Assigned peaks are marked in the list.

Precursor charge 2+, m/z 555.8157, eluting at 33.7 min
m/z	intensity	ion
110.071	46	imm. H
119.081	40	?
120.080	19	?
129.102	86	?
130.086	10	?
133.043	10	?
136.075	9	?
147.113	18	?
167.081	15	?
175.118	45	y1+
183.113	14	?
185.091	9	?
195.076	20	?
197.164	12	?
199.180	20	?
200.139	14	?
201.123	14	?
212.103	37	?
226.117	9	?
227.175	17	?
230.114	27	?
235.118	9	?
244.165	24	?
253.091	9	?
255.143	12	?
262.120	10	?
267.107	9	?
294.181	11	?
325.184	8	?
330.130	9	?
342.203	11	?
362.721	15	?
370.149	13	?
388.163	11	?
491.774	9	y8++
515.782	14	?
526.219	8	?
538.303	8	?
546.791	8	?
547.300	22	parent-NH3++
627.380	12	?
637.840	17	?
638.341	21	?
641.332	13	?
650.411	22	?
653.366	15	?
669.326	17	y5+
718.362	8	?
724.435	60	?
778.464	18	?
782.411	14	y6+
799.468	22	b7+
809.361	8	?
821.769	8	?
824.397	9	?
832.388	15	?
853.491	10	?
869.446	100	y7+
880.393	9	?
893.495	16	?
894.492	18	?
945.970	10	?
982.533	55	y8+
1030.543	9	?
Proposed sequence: KLSLDELHR - firm, 99%
PTMs: none; Elemental formula: C48H83N15O15; Error: -2.2 ppm; Bonds covered: 6 of 8; Protein match: Sodium/potassium-transporting ATPase subunit alpha-1 (ATP1A1, P05023); Termini: one end was not made by the enzyme; Order not shown by the fragments: D5-L7

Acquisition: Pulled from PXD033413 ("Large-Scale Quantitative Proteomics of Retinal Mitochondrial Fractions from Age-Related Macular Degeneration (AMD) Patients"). Biological source: Homo sapiens. Conditions of this sample: material: retinal pigment epithelium, organelle-enriched fraction; clinical group: early AMD (Minnesota Grading System stage 2). The proteins were cleaved with trypsin. The mass spectrometer used for acquisition was Orbitrap Fusion Lumos.